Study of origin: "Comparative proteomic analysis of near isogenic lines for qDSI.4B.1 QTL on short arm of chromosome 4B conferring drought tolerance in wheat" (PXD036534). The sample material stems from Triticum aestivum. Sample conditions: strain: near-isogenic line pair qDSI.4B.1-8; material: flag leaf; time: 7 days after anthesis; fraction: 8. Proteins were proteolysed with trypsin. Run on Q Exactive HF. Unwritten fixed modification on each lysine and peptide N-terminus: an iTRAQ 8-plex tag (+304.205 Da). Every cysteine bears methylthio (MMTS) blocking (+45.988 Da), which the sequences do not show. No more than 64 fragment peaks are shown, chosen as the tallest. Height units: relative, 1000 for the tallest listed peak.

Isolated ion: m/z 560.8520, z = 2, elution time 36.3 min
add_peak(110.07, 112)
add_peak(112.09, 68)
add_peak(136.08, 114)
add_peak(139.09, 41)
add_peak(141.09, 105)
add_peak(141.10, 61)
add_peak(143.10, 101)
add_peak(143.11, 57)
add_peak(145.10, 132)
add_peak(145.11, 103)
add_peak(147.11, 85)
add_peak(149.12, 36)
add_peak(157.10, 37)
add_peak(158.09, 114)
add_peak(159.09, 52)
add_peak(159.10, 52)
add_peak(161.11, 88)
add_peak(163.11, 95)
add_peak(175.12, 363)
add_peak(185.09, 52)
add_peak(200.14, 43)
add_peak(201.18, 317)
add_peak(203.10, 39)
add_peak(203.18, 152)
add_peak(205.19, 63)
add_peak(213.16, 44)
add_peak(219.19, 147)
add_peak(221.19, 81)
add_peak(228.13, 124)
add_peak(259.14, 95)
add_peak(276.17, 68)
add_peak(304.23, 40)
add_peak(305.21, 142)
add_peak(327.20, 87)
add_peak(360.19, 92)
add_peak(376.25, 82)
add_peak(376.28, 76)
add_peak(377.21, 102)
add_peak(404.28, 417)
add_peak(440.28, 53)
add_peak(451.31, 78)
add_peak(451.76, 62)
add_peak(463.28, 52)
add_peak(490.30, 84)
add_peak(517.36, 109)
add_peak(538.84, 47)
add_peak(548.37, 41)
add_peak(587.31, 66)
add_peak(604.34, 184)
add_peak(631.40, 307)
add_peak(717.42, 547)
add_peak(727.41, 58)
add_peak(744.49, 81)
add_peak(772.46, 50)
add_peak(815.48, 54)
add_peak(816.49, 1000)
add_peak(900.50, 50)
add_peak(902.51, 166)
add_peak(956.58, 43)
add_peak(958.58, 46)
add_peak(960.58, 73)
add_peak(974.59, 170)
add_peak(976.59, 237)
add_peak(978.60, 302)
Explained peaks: y1 175.12; y2 276.17; y3 377.21; y4 490.30; y5 604.34; y6 717.42; b1 404.28; b2 517.36; b3 631.40; b4 744.49; y1-NH3 158.09; y2-NH3 259.14; y3-NH3 360.19; y5-NH3 587.31; a1 376.28; imm(R-NH3) 112.09
Best match: VLNITTR - 0.50 or VINLTTR - 0.50